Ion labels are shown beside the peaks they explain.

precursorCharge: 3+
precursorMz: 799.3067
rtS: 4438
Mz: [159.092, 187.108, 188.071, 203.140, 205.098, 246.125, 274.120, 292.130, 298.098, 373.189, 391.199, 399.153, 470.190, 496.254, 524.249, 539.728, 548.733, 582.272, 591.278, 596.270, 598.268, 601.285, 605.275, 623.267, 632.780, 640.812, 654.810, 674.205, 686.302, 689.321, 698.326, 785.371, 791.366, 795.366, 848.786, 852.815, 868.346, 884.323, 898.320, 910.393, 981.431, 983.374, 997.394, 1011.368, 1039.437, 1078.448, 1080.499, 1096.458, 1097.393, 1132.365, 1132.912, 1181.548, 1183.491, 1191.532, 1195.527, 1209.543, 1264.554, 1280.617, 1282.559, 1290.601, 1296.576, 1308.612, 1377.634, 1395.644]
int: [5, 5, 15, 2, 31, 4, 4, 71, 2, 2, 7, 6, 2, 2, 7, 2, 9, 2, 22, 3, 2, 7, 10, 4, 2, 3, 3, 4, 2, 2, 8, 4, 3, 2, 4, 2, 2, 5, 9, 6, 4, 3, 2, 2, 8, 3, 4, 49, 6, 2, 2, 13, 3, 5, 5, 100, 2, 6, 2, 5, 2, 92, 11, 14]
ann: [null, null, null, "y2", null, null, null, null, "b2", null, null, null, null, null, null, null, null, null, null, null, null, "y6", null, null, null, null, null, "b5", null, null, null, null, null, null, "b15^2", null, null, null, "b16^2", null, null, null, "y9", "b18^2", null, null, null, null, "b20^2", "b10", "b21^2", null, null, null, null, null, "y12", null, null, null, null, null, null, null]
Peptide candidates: {"HC(+57.02)EC(+57.02)SPGSC(+57.02)GPGLDC(+57.02)VPEGDAL, carrying a sodium ion in place of a proton (+21.982 Da) at an undetermined site": "tentative, 40%", "other": "tentative, 60%"}

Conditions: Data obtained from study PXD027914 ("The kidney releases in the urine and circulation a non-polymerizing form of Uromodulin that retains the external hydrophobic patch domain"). The sample was prepared from Homo sapiens. Sample conditions: method: Orbitrap Fusion Lumos, chymotrypsin digest, EThcD. Protein digestion was performed with chymotrypsin. Fragmentation type: HCD.